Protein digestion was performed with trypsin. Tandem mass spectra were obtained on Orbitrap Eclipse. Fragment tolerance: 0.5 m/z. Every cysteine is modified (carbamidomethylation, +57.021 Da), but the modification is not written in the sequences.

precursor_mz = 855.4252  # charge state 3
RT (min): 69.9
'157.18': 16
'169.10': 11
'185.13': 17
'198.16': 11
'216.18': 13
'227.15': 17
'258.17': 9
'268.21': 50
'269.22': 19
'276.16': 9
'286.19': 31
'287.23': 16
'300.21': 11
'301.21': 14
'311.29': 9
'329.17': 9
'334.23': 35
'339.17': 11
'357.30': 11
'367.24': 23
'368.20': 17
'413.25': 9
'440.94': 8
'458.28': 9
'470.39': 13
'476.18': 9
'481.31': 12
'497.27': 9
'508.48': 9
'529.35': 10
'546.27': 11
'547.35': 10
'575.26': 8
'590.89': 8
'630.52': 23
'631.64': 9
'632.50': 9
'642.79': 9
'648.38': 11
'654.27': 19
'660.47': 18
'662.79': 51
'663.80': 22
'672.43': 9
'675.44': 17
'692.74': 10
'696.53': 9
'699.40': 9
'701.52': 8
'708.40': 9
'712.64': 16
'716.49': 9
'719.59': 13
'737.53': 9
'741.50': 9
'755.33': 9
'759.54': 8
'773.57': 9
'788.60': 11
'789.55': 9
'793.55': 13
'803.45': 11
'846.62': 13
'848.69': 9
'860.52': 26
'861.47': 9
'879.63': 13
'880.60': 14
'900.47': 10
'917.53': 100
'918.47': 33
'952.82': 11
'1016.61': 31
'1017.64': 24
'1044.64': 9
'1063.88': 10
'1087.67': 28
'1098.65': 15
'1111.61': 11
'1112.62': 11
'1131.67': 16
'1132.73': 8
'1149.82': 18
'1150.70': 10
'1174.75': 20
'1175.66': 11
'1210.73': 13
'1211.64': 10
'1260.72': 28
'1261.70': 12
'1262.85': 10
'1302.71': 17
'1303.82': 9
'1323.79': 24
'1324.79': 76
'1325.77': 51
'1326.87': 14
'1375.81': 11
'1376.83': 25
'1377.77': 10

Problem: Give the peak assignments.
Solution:
276.16 → y(2) +EK
546.27 → y(5) +NGV
675.44 → y(6) +E
803.45 → y(7) +Q
860.52 → y(8) +G
917.53 → y(9) +G
1016.61 → y(10) +V
1087.67 → y(11) +A
1174.75 → y(12) +S
1302.71 → y(14) +GA
708.40 → y(15)++ +L
216.18 → b(3) +GAS
648.38 → b(7)
660.47 → b(15)++
357.30 → y(3)-H2O
900.47 → y(9)-NH3
198.16 → b(3)-H2O
311.29 → b(4)-H2O
1131.67 → b(13)-H2O
529.35 → b(6)-H2O or y(5)-NH3
861.47 → y(8) M+1
918.47 → y(9) M+1
1017.64 → y(10) M+1
1132.73 → b(13)-H2O M+1
1175.66 → y(12) M+1
1303.82 → y(14) M+1

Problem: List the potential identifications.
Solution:
1. GASLFATASQSGALGASAVGGQENGVEK, probability 0.99